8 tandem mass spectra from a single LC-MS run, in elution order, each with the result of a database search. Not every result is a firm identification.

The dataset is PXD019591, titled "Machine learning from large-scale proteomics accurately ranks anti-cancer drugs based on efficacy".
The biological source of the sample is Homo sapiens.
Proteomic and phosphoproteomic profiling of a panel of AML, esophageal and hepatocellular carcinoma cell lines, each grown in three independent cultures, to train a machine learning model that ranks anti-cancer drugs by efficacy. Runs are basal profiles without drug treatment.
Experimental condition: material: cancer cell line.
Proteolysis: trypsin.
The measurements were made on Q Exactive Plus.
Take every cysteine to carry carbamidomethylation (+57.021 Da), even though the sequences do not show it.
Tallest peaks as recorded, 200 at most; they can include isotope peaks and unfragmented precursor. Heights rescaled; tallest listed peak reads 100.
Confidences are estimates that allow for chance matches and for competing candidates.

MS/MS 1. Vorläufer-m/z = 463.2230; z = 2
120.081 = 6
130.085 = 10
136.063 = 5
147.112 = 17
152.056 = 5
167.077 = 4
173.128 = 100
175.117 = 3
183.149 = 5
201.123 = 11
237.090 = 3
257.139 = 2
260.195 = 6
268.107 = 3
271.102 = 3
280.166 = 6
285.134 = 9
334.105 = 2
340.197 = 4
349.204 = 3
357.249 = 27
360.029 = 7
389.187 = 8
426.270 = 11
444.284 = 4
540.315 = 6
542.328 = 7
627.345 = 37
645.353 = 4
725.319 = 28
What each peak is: 147.112 y1; 260.195 y2; 357.249 y3; 725.319 y6; 201.123 b2; 130.085 y1-NH3; 426.270 y4-H3PO4; 540.315 y5-H3PO4; 627.345 y6-H3PO4; 173.128 a2
Candidate peptides:
1) SLSNS[Phospho]PIK, 85%
2) SLS[Phospho]NSPIK, 15%
Mods: phosphorylation on S5 | Residues the ladder does not order: S1-L2, S3-S5

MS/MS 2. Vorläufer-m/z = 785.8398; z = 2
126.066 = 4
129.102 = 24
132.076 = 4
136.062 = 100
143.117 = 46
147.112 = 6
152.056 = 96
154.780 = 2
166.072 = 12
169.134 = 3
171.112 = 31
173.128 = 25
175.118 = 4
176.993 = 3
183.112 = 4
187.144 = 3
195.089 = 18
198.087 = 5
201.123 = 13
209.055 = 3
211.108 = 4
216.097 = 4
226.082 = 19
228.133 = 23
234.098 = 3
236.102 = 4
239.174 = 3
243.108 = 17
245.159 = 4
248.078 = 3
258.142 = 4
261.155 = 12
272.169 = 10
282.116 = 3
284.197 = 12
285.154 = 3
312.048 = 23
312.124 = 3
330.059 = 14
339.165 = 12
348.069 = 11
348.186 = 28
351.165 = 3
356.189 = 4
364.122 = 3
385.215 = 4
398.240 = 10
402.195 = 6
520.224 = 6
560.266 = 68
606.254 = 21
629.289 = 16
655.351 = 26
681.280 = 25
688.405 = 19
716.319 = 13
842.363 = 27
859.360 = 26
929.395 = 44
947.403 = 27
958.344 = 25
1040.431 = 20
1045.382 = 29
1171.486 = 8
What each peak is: 147.112 y1; 261.155 y2; 348.186 y3; 560.266 y5; 958.344 y9; 1045.382 y10; 171.112 b2; 284.197 b3; 398.240 b4; 129.102 y1-H2O; 629.289 y6-H3PO4; 716.319 y7-H3PO4; 947.403 y10-H3PO4; 143.117 a2; 356.189 internal-LNQ
Candidate peptides:
1) GILNQSSGSS[Phospho]PDSNK, 95%
Mods: phosphorylation on S10 | Residues the ladder does not order: G1-I2, S7-S10, P11-D12

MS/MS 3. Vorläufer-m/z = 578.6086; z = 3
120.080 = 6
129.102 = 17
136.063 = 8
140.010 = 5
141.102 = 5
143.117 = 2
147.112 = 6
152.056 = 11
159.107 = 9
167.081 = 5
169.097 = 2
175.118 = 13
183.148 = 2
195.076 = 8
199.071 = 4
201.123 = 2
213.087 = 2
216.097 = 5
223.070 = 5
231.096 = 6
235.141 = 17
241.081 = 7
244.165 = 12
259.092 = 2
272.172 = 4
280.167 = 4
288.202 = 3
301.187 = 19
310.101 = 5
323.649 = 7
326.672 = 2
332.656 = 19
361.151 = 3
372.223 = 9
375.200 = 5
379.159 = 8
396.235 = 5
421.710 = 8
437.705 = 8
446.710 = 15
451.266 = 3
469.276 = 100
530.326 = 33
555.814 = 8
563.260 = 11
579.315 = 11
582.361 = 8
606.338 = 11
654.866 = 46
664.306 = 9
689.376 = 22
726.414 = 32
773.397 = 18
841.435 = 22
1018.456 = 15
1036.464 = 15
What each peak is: 147.112 y1; 244.165 y2; 301.187 y3; 372.223 y4; 469.276 y5; 235.141 y5^2; 582.361 y6; 726.414 y8; 841.435 y9; 555.814 y11^2; 606.338 y12^2; 654.866 y13^2; 259.092 b2; 129.102 y1-H2O; 689.376 y14-H3PO4^2; 241.081 b2-H2O; 231.096 a2; 141.102 internal-PA-CO; 169.097 internal-PA; 201.123 internal-SI
Candidate peptides:
1) EES[Phospho]PTRIN[Deamidated]GSIPAGPK, 90%
Mods: phosphorylation on S3 and deamidation on N8 | Residues the ladder does not order: R6-I7, G9-S10

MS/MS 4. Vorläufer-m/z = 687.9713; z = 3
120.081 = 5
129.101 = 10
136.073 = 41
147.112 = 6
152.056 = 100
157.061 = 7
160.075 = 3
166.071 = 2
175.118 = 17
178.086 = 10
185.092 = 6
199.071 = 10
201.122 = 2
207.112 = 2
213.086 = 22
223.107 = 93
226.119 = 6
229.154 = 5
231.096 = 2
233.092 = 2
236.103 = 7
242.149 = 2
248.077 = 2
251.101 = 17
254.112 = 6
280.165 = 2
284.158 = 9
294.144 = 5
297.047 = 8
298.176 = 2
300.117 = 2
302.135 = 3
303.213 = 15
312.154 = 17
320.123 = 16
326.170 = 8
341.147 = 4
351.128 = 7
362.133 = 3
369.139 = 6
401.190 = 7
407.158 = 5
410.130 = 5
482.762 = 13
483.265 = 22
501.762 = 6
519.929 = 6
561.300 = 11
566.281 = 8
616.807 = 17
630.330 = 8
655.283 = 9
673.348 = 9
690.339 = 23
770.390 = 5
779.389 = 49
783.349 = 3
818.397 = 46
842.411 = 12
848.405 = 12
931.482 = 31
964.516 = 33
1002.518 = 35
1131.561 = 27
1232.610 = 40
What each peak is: 175.118 y1; 303.213 y2; 561.300 y4; 690.339 y5; 818.397 y6; 931.482 y7; 1002.518 y8; 501.762 y8^2; 1131.561 y9; 566.281 y9^2; 251.101 b2; 401.190 y6-NH3^2; 770.390 y13-H3PO4^2; 233.092 b2-H2O; 320.123 b3-H2O; 407.158 b4-H2O; 223.107 a2; 185.092 internal-SP; 213.086 internal-PD; 242.149 internal-IQ; 300.117 internal-SPD; 326.170 internal-PDI; 410.130 internal-DIT[Phospho]; 136.073 Imm-Y
Candidate peptides:
1) SYSSPDIT[Phospho]Q[Deamidated]AIQEEEKR, 90%
Mods: phosphorylation on T8 and deamidation on Q9 | Residues the ladder does not order: S1-Y2, S3-T8

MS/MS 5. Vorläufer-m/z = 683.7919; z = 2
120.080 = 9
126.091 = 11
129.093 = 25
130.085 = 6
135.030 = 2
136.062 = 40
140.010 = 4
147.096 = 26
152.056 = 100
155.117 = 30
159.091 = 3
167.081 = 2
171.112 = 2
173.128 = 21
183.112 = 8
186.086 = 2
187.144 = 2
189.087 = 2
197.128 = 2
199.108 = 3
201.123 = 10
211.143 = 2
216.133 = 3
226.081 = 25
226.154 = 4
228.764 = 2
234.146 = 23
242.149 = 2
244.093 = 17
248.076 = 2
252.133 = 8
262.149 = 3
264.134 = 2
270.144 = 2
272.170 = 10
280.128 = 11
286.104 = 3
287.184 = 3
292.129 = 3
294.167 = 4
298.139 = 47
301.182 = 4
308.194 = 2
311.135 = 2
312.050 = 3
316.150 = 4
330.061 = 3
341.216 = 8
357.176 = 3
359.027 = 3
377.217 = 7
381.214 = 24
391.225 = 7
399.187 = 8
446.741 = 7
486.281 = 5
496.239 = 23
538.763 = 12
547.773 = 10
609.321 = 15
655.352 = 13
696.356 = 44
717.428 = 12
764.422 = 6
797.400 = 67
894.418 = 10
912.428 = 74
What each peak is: 234.146 y2; 381.214 y3; 496.239 y4; 609.321 y5; 696.356 y6; 797.400 y7; 912.428 y8; 130.085 y1-NH3; 216.133 y2-H2O; 894.418 y8-H2O; 547.773 y10-H3PO4^2; 244.093 b3-H3PO4; 357.176 b4-H3PO4; 298.139 internal-SLD-H2O; 316.150 internal-SLD; 120.080 Imm-F
Candidate peptides:
1) SSS[Phospho]LDTSLDFSK, 70%
2) SS[Phospho]SLDTSLDFSK, 20%
3) S[Phospho]SSLDTSLDFSK, 5%

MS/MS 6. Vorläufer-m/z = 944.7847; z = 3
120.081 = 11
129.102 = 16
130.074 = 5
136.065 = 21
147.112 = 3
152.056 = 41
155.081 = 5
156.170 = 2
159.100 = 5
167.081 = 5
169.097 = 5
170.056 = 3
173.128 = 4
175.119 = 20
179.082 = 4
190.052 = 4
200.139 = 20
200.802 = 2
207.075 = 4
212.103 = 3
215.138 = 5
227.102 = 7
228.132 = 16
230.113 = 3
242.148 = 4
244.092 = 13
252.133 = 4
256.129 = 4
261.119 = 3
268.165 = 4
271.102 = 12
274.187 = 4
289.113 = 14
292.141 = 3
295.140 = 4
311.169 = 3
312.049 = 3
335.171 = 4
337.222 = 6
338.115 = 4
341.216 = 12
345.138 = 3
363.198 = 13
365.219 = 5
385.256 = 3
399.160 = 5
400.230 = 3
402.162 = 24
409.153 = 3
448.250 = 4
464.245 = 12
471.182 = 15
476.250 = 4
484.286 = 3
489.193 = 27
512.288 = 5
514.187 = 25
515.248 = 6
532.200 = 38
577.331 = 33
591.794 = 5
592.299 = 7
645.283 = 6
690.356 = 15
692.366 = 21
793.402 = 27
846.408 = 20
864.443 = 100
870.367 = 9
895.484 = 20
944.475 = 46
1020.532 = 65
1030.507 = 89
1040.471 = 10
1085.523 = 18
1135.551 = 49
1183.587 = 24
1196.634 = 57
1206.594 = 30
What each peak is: 175.119 y1; 363.198 y3; 464.245 y4; 577.331 y5; 793.402 y7; 864.443 y8; 1020.532 y10; 1135.551 y11; 1206.594 y12; 1030.507 y20^2; 289.113 b3; 532.200 b5; 645.283 b6; 130.074 y2-NH3^2; 1085.523 y21-H2O^2; 170.056 b2-H2O; 271.102 b3-H2O; 399.160 b4-H2O; 514.187 b5-H2O; 261.119 a3; 155.081 internal-PG; 212.103 internal-TQ-H2O; 215.138 internal-IT; 228.132 internal-GVA; 230.113 internal-TQ; 242.148 internal-IQ; 244.092 internal-QD; 252.133 internal-PGP; 268.165 internal-GPL; 345.138 internal-TQD; 365.219 internal-PGPL; 402.162 internal-GTQD; 512.288 internal-PGPLF; 120.081 Imm-F
Candidate peptides:
1) [Carbamyl]-SGTQDIQPGPLFNNNADGVATDITSTR, 90%
Mods: carbamylation on the N-terminus | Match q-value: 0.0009 | Residues the ladder does not order: S1-T3, Q4-D5, P8-N15, G18-V19, T21-D22, S25-T26

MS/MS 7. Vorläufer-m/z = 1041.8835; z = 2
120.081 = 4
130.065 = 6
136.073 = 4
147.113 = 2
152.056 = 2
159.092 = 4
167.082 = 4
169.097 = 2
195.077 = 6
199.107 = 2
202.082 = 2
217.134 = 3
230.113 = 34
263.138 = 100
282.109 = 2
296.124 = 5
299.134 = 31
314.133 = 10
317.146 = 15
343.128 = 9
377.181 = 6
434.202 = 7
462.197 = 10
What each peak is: 263.138 y2; 377.181 y3; 230.113 b2; 317.146 b3; 299.134 b3-H2O; 462.197 b4-H2O; 199.107 internal-PT; 202.082 internal-SN; 296.124 internal-PTD-H2O; 314.133 internal-PTD; 120.081 Imm-F; 136.073 Imm-Y; 159.092 Imm-W
Candidate peptides:
1) TQSYPTDWS[Phospho]DDESNNPF, 20%
2) TQSYPTDWSDDES[Phospho]NNPF, 20%
3) TQS[Phospho]YPTDWSDDESNNPF, 15%
4) TQSYPT[Phospho]DWSDDESNNPF, 10%
5) none of these, 35%

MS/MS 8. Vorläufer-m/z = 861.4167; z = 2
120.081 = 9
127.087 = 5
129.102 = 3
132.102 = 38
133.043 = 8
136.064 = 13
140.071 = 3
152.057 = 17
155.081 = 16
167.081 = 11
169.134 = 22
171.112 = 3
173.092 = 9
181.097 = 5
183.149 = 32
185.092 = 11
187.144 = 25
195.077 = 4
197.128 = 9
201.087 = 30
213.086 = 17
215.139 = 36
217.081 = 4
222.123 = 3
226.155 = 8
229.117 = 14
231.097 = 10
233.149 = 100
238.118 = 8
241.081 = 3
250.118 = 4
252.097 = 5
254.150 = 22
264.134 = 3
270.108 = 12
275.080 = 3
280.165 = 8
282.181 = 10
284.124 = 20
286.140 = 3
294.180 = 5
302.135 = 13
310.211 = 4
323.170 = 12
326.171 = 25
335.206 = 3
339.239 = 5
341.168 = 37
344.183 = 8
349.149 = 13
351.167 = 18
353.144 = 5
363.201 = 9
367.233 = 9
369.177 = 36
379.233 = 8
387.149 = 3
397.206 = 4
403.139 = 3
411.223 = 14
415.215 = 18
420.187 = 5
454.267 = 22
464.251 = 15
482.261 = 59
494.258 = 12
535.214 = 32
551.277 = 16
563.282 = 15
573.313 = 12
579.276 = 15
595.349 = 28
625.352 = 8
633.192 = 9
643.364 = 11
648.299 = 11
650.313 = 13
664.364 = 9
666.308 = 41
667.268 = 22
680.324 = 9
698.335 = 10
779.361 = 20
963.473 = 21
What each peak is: 132.102 y1; 233.149 y2; 643.364 y6; 229.117 b2; 286.140 b3; 482.261 b5; 595.349 b6; 215.139 y2-H2O; 344.183 y3-H2O; 415.215 y4-H2O; 625.352 y6-H2O; 464.251 b5-H2O; 664.364 b7-H2O; 454.267 a5; 254.150 internal-GPV; 270.108 internal-DGP; 282.181 internal-PIA; 284.124 internal-AET-H2O; 302.135 internal-AET; 310.211 internal-PVI; 367.233 internal-GPVI; 369.177 internal-DGPV; 411.223 internal-PIAE
Candidate peptides:
1) IDGPVISEST[Phospho]PIAETI, 60%
2) IDGPVISES[Phospho]TPIAETI, 20%
3) IDGPVIS[Phospho]ESTPIAETI, 10%